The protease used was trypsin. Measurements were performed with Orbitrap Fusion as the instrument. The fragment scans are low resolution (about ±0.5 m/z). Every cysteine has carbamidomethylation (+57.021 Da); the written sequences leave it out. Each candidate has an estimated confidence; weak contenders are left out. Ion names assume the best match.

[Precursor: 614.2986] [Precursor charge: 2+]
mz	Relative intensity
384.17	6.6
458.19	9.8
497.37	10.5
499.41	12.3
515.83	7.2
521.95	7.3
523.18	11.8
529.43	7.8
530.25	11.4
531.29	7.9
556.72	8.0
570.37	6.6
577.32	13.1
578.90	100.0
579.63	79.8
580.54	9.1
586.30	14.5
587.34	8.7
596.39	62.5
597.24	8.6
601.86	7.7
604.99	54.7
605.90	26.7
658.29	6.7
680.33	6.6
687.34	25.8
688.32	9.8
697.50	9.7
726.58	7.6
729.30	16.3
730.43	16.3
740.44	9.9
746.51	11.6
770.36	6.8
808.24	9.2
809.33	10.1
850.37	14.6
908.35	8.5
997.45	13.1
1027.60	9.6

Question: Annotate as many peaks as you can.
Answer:
458.19	y4
586.30	y5
687.34	y6
850.37	y7
997.45	y8
499.41	y8 2+
770.36	b6
523.18	b4-H2O
604.99	precursor-H2O 2+
688.32	y6 isotope

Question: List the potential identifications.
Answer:
1) ETFYTQDPVK - very high

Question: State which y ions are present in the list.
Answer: y4, y5, y6, y7 and y8.